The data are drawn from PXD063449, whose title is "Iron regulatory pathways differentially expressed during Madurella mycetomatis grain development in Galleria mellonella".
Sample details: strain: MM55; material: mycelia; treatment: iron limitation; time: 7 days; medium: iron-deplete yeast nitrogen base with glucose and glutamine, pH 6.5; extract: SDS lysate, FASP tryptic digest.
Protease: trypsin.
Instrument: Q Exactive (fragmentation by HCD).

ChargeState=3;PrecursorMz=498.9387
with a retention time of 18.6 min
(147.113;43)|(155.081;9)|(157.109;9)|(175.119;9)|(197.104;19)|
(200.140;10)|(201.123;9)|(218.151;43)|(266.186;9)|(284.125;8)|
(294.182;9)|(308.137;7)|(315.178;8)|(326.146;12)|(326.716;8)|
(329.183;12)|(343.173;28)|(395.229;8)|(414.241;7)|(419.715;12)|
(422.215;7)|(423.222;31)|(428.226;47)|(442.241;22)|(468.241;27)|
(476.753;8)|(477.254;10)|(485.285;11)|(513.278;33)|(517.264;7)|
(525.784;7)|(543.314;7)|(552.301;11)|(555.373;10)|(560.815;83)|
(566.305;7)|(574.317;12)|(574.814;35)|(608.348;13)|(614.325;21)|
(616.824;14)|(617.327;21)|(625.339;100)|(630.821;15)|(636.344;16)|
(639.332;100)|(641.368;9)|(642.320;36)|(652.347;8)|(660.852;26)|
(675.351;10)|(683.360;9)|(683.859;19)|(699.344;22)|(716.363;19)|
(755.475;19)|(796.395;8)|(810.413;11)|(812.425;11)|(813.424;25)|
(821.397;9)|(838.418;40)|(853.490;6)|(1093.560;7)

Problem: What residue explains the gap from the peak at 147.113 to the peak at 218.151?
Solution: gap=71.038; residue=alanine (A); residue mass=71.037

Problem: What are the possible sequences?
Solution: RGEVAEGRPPVEAK
ID confidence: very high, 99%

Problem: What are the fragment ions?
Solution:
147.113,y1
218.151,y2
543.314,y5
853.490,y8
343.173,b3
442.241,b4
513.278,b5
642.320,b6
699.344,b7
428.226,b8++
476.753,b9++
574.814,b11++
639.332,b12++
200.140,y2-H2O
201.123,y2-NH3
329.183,y3-H2O
660.852,y13-H2O++
197.104,b2-NH3
326.146,b3-NH3
838.418,b8-NH3
419.715,b8-NH3++
468.241,b9-NH3++
566.305,b11-NH3++
630.821,b12-NH3++
315.178,a3
485.285,a5
614.325,a6
294.182,int(PPV)
423.222,int(PPVE)

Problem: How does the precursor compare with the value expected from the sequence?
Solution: We calculate m/z 498.9390, so the error is -0.5 ppm.